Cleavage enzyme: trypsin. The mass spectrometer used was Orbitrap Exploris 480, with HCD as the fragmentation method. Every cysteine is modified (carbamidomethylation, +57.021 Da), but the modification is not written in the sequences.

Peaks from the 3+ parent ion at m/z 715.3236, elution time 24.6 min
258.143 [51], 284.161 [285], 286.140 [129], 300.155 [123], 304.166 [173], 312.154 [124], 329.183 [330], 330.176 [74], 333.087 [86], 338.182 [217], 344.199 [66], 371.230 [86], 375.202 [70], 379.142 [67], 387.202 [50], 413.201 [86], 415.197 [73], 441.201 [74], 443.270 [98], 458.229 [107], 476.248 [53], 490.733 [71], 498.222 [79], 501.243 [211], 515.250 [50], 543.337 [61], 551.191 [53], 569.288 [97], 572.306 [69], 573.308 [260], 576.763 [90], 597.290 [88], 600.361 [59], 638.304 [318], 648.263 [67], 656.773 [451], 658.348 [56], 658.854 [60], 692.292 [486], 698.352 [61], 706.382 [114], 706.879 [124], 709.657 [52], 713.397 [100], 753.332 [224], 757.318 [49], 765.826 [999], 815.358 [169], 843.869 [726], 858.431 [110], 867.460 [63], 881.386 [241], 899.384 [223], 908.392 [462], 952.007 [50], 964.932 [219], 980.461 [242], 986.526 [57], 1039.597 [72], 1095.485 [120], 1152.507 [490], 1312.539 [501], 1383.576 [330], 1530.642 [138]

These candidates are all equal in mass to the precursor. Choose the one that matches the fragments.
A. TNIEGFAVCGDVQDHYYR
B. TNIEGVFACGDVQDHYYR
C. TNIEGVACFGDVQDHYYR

Best fit: B
Match counts for b and y ions: 20 for A, 24 for B and 20 for C.

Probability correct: 99%
Annotated peaks: 286.140 (internal-EGV) | 300.155 (internal-IEG) | 304.166 (internal-GVF) | 312.154 (b3-NH3) | 329.183 (b3) | 333.087 (internal-CGD) | 338.182 (y2) | 375.202 (internal-GVFA) | 379.142 (internal-FAC) | 441.201 (y6^2+) | 458.229 (b4) | 490.733 (y7^2+) | 498.222 (b5-NH3) | 501.243 (y3) | 515.250 (b5) | 576.763 (y9^2+) | 597.290 (b6-NH3) | 638.304 (y4) | 648.263 (y10-NH3^2+) | 656.773 (y10^2+) | 692.292 (y11^2+) | 753.332 (y5) | 757.318 (y12-NH3^2+) | 765.826 (y12^2+) | 815.358 (y13^2+) | 843.869 (y14^2+) | 881.386 (y6) | 899.384 (y15-H2O^2+) | 908.392 (y15^2+) | 964.932 (y16^2+) | 980.461 (y7) | 1095.485 (y8) | 1152.507 (y9) | 1312.539 (y10) | 1383.576 (y11) | 1530.642 (y12)